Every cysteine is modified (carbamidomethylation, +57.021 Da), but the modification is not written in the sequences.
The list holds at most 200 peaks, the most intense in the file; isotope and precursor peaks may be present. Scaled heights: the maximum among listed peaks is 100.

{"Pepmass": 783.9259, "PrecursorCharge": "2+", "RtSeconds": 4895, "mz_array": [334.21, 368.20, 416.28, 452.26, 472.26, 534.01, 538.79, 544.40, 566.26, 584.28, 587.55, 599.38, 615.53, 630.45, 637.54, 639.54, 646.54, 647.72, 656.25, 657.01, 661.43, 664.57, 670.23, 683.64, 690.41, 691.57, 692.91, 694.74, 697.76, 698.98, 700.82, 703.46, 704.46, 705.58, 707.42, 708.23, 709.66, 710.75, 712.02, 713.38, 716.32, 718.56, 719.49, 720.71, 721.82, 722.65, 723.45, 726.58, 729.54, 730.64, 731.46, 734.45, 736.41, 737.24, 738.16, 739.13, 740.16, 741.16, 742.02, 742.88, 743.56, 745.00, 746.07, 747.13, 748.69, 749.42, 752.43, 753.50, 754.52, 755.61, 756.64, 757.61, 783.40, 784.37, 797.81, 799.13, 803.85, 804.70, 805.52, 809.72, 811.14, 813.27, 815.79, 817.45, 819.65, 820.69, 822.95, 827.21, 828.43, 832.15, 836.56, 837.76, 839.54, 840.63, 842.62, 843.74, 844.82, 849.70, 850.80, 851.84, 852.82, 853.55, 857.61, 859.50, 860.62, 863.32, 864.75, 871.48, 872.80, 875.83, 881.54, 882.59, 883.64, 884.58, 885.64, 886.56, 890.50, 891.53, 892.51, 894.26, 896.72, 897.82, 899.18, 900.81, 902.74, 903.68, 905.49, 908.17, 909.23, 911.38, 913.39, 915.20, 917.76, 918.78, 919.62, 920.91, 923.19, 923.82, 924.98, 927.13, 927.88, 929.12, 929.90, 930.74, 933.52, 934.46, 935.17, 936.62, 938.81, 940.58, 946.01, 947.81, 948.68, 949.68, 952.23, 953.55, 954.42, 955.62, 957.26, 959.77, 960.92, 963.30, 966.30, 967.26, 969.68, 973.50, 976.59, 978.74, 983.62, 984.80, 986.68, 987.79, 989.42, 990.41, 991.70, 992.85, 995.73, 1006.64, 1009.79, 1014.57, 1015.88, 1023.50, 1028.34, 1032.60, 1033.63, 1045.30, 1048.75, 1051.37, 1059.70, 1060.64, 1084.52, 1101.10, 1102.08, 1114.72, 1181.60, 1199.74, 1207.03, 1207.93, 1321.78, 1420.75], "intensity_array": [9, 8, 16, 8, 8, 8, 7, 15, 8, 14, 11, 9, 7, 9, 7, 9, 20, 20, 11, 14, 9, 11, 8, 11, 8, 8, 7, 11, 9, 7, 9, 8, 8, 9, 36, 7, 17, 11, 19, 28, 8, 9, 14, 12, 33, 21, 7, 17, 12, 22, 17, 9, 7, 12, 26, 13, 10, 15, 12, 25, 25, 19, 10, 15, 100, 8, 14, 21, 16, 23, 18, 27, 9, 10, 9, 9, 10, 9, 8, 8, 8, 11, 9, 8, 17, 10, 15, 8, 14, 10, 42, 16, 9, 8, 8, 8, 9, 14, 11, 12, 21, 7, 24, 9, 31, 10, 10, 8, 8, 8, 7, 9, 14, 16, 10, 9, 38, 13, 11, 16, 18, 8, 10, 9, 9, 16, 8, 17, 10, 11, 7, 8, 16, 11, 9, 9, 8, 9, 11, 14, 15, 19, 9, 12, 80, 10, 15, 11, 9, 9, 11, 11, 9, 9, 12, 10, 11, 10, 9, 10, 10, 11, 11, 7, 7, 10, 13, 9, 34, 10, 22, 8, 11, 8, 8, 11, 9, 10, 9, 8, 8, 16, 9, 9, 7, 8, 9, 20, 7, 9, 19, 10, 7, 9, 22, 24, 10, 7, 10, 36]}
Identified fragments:
- 416.28: y4
- 544.40: y5
- 707.42: y6
- 836.56: y7
- 983.62: y8
- 1084.52: y9
- 1199.74: y10
- 368.20: b3
- 584.28: b5
- 860.62: b7
- 1023.50: b8
- 1321.78: b11
- 1420.75: b12
- 690.41: y6-NH3
- 842.62: b7-H2O
- 703.46: a6
- 708.23: y6 M+1
- 984.80: y8 M+1
Shortlist:
1. (+27.99)-LLLDTFEYQGLVK (fairly confident)
Modified residues: formylation on the N-terminus
Formula: C74H115N15O22
Error: +2.0 ppm
Matched intensity: 13%
Cleavages seen: 9 of 12
Precursor neutral mass: 1565.837 Da

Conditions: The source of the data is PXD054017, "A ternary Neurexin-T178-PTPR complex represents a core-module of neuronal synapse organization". The study covers Mus musculus and Rattus norvegicus. Digestion of the proteins employed trypsin. Fragments were measured at unit resolution, so match them within 0.5 m/z.